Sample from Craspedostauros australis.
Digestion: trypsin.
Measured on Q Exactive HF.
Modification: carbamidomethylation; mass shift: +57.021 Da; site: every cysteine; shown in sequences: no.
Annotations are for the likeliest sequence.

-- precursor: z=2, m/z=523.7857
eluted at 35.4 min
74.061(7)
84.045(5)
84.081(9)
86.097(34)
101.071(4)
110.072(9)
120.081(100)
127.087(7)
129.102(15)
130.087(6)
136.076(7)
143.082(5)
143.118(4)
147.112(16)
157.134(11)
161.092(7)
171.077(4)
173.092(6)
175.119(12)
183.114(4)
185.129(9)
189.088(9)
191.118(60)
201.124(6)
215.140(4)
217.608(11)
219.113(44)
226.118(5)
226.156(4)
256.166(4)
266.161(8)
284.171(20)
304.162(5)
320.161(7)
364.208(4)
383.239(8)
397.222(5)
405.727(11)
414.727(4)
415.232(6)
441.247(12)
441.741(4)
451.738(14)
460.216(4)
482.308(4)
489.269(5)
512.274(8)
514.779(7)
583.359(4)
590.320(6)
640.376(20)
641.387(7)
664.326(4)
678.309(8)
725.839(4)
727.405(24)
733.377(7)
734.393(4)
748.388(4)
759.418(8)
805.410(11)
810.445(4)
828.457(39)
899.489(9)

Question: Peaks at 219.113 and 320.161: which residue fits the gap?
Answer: The observed gap, 101.048, agrees with the residue mass of threonine (T), 101.048.

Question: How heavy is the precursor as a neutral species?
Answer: M = (m/z − 1.00728) × 2 = 1045.557 Da.

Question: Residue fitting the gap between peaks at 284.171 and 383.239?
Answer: It works out to 99.068, which fits valine (V) (residue mass 99.068).

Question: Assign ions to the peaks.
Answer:
- 120.081: Imm-F
- 191.118: a2
- 219.113: b2
- 828.457: y8
- 727.405: y7
- 640.376: y6
- 284.171: y2
- 147.112: y1
- 129.102: y1-H2O
- 441.247: y9-H2O 2+
- 405.727: y8-H2O 2+
- 84.081: Imm-K-NH3
- 899.489: y9
- 110.072: Imm-H
- 189.088: int TS
- 383.239: y3
- 266.161: y2-H2O
- 514.779: precursor-H2O 2+
- 161.092: int TS-CO
- 320.161: b3
- 74.061: Imm-T
- 201.124: int TV
- 130.087: y1-NH3
- 173.092: int AT
- 810.445: y8-H2O
- 364.208: y7 2+
- 583.359: y5
- 441.741: y9-NH3 2+
- 414.727: y8 2+
- 482.308: y4
- 664.326: b7
- 171.077: int TS-H2O
- 183.114: int TV-H2O

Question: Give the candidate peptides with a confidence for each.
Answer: FATSGTVVHK (prob. 99%)

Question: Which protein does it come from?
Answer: Uncharacterized protein (CAUS1442_LOCUS11301, A0A7R9X0C7), residues 599 to 608; number of other genes with the same peptide: 1.